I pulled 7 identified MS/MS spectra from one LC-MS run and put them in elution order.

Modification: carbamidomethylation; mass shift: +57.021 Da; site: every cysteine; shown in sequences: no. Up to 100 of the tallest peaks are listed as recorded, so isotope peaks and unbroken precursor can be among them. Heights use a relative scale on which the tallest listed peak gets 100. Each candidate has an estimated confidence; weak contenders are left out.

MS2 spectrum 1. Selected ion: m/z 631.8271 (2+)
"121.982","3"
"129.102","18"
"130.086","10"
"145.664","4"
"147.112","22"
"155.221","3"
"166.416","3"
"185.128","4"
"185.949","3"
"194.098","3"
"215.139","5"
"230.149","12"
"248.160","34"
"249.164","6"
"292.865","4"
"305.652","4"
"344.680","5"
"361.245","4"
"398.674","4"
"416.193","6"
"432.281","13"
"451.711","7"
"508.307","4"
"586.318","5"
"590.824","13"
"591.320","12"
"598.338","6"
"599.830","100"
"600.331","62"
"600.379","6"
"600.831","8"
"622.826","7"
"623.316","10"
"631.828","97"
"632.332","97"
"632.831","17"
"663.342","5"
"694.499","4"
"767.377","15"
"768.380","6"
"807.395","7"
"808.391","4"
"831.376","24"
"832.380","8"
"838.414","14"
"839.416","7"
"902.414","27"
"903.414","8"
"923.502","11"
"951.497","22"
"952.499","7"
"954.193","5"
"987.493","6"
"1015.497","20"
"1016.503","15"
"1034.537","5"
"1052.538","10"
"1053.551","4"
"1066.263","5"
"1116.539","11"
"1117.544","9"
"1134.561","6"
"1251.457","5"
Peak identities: 147.112 = y1+, 248.160 = y2+, 361.245 = y3+, 432.281 = y4+, 831.376 = b7+, 416.193 = b7++, 902.414 = b8+, 451.711 = b8++, 1015.497 = b9+, 1116.539 = b10+, 129.102 = y1-H2O+, 130.086 = y1-NH3+, 230.149 = y2-H2O+, 767.377 = b7-CH4SO+, 838.414 = b8-CH4SO+, 951.497 = b9-CH4SO+, 599.830 = precursor-CH4SO++, 622.826 = precursor-H2O++, 623.316 = precursor-NH3++, 631.828 = precursor++, 249.164 = y2+ iso1, 600.331 = precursor-CH4SO++ iso1, 600.831 = precursor-CH4SO++ iso2, 632.332 = precursor++ iso1, 632.831 = precursor++ iso2, 768.380 = b7-CH4SO+ iso1, 832.380 = b7+ iso1, 839.416 = b8-CH4SO+ iso1, 903.414 = b8+ iso1, 952.499 = b9-CH4SO+ iso1, 1016.503 = b9+ iso1, 1117.544 = b10+ iso1
Sequence: NRQGM(ox)IDALTK, 90%
Modifications: oxidation on M5; Organism: Flavobacterium johnsoniae

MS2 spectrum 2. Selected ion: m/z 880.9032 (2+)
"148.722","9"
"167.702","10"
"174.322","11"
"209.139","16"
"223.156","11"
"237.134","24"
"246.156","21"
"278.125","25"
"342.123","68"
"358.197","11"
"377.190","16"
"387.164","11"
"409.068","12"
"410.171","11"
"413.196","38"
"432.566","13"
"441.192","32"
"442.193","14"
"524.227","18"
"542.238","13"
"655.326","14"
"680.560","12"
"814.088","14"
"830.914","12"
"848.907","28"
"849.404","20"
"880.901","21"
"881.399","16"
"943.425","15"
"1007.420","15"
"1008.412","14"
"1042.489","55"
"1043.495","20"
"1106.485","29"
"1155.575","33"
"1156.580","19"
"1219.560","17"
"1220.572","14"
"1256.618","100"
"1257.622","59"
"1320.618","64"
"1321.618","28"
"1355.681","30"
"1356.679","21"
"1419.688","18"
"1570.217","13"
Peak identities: 246.156 = y2+, 1007.420 = y8+, 1106.485 = y9+, 1320.618 = y11+, 1419.688 = y12+, 342.123 = b3+, 441.192 = b4+, 542.238 = b5+, 655.326 = b6+, 943.425 = y8-CH4SO+, 1042.489 = y9-CH4SO+, 1155.575 = y10-CH4SO+, 1256.618 = y11-CH4SO+, 1355.681 = y12-CH4SO+, 278.125 = b3-CH4SO+, 377.190 = b4-CH4SO+, 524.227 = b5-H2O+, 413.196 = a4+, 848.907 = precursor-CH4SO++, 880.901 = precursor++, 442.193 = b4+ iso1, 849.404 = precursor-CH4SO++ iso1, 881.399 = precursor++ iso1, 1043.495 = y9-CH4SO+ iso1, 1156.580 = y10-CH4SO+ iso1, 1257.622 = y11-CH4SO+ iso1, 1321.618 = y11+ iso1, 1356.679 = y12-CH4SO+ iso1
Sequence: M(ox)GHVTIVNENM(ox)QEAR, 90%
Modifications: oxidation on M1 and oxidation on M11; Organism: Flavobacterium johnsoniae

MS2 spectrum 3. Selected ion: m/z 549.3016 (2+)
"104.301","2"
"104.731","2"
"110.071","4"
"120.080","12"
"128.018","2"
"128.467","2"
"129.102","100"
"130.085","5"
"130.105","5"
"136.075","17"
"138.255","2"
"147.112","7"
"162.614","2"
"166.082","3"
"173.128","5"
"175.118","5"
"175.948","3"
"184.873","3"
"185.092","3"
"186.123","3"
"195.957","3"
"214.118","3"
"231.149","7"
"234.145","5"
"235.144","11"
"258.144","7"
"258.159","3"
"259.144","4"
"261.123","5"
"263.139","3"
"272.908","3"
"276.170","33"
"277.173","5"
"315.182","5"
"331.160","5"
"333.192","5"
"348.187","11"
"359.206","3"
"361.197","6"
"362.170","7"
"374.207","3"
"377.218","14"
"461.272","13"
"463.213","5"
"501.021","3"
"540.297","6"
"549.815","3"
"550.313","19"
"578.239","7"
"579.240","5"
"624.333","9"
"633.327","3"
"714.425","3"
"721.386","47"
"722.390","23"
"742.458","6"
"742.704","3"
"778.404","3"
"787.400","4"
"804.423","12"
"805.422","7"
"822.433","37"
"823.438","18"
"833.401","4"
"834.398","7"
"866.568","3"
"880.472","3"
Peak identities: 147.112 = y1+, 234.145 = y2+, 348.187 = y3+, 461.272 = y4+, 624.333 = y5+, 721.386 = y6+, 361.197 = y6++, 822.433 = y7+, 276.170 = b2+, 377.218 = b3+, 129.102 = y1-H2O+, 130.085 = y1-NH3+, 331.160 = y3-NH3+, 804.423 = y7-H2O+, 258.159 = b2-H2O+, 259.144 = b2-NH3+, 359.206 = b3-H2O+, 540.297 = precursor-H2O++, 261.123 = internal-PY, 362.170 = internal-TPY, 374.207 = internal-PYI, 120.080 = immonium F, 136.075 = immonium Y, 130.105 = y1-H2O+ iso1, 277.173 = b2+ iso1, 722.390 = y6+ iso1, 805.422 = y7-H2O+ iso1, 823.438 = y7+ iso1
Sequence: FKTPYINSK, 99%
Modifications: none; Organism: Flavobacterium johnsoniae

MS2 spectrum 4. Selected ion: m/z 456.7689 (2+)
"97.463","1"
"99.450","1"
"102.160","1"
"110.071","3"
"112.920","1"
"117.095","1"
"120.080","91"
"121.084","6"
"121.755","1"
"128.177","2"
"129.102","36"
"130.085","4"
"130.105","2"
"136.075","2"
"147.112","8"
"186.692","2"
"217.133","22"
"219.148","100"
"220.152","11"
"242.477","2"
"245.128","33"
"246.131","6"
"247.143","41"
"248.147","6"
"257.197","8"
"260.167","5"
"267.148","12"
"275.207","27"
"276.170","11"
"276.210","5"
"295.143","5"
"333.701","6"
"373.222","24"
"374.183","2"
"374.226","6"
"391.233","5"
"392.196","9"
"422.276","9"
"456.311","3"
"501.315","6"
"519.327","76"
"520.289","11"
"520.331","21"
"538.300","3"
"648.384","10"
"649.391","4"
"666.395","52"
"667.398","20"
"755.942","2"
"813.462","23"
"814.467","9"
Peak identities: 147.112 = y1+, 275.207 = y2+, 422.276 = y3+, 519.327 = y4+, 260.167 = y4++, 666.395 = y5+, 333.701 = y5++, 813.462 = y6+, 247.143 = b2+, 129.102 = y1-H2O+, 130.085 = y1-NH3+, 257.197 = y2-H2O+, 501.315 = y4-H2O+, 219.148 = a2+, 217.133 = internal-FP-CO, 245.128 = internal-FP, 267.148 = internal-FF-CO, 276.170 = internal-FK, 295.143 = internal-FF, 373.222 = internal-PFK, 392.196 = internal-FFP, 520.289 = internal-FPFK, 120.080 = immonium F, 121.084 = immonium F iso1, 130.105 = y1-H2O+ iso1, 220.152 = a2+ iso1, 246.131 = internal-FP iso1, 248.147 = b2+ iso1, 276.210 = y2+ iso1, 374.226 = internal-PFK iso1, 520.331 = y4+ iso1, 667.398 = y5+ iso1, 814.467 = y6+ iso1
Sequence: VFFPFKK, 99%
Modifications: none; Organism: Flavobacterium johnsoniae

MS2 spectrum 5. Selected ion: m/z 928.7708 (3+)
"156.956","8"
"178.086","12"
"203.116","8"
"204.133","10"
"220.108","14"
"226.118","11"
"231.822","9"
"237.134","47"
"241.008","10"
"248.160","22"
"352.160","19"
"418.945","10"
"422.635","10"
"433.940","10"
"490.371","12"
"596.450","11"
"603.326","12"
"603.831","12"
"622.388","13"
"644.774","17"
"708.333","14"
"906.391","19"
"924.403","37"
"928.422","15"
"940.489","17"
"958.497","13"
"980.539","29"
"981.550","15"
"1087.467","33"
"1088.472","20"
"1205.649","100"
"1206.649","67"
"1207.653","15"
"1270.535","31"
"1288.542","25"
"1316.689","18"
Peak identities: 248.160 = y2+, 622.388 = y5+, 980.539 = y9+, 1205.649 = y11+, 603.326 = y11++, 237.134 = b2+, 352.160 = b3+, 708.333 = b6+, 924.403 = b8+, 1087.467 = b9+, 1288.542 = b11+, 644.774 = b11++, 1316.689 = y12-NH3+, 906.391 = b8-H2O+, 1270.535 = b11-H2O+, 226.118 = internal-QP, 603.831 = y11++ iso1, 981.550 = y9+ iso1, 1088.472 = b9+ iso1, 1206.649 = y11+ iso1, 1207.653 = y11+ iso2
Sequence: VHDINESEYNSYQPQSGDVFKVTK, 90%
Modifications: none; Organism: Flavobacterium johnsoniae

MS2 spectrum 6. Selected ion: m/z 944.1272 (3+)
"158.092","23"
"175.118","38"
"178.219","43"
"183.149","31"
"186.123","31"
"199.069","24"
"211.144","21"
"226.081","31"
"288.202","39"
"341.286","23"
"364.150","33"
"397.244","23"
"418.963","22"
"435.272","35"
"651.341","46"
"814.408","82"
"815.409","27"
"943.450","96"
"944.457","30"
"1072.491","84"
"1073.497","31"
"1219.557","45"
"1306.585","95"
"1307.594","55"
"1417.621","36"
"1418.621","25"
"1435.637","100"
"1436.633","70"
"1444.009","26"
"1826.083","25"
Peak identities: 175.118 = y1+, 288.202 = y2+, 435.272 = y3+, 651.341 = y5+, 814.408 = y6+, 1072.491 = y8+, 1219.557 = y9+, 1306.585 = y10+, 1435.637 = y11+, 158.092 = y1-NH3+, 1417.621 = y11-H2O+, 183.149 = internal-PI-CO, 186.123 = internal-GK, 211.144 = internal-PI, 364.150 = internal-ESF, 397.244 = internal-PISV, 815.409 = y6+ iso1, 1073.497 = y8+ iso1, 1307.594 = y10+ iso1, 1418.621 = y11-H2O+ iso1, 1436.633 = y11+ iso1
Sequence: IGKPISVSEQNEIESFEEYSEFLR, 90%
Modifications: none; Organism: Flavobacterium johnsoniae

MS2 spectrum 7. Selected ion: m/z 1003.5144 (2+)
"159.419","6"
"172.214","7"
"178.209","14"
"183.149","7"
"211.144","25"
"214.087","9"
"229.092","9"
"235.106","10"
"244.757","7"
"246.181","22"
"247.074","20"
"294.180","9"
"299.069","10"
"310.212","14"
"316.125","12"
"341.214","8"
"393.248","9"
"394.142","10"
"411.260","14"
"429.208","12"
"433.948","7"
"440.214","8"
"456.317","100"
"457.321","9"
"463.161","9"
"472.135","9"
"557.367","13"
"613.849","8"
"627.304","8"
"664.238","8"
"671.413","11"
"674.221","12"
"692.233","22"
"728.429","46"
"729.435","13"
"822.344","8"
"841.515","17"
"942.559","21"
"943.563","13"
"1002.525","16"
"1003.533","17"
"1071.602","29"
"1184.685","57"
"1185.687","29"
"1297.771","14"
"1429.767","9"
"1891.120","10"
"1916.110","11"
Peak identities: 246.181 = y2+, 456.317 = y4+, 557.367 = y5+, 671.413 = y6+, 728.429 = y7+, 841.515 = y8+, 942.559 = y9+, 1071.602 = y10+, 1184.685 = y11+, 1297.771 = y12+, 247.074 = b2+, 394.142 = b3+, 822.344 = b7+, 463.161 = b4-H2O+, 692.233 = b6-NH3+, 183.149 = internal-PL-CO, 211.144 = internal-PL, 229.092 = internal-NN, 235.106 = internal-FS, 310.212 = internal-PLV, 316.125 = internal-SNN, 411.260 = internal-TPLV, 429.208 = internal-SNNI, 457.321 = y4+ iso1, 729.435 = y7+ iso1, 943.563 = y9+ iso1, 1185.687 = y11+ iso1
Sequence: MDFSNNILETIGNTPLVK, 99%
Modifications: none; Organism: Flavobacterium johnsoniae

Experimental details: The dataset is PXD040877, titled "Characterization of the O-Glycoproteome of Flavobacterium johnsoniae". Source organism: Flavobacterium johnsoniae UW101. The sample: strain: UW101; extract: SDS-PAGE gel bands, trypsin digest. Protein digestion was performed with trypsin. The instrument was Orbitrap Fusion Lumos.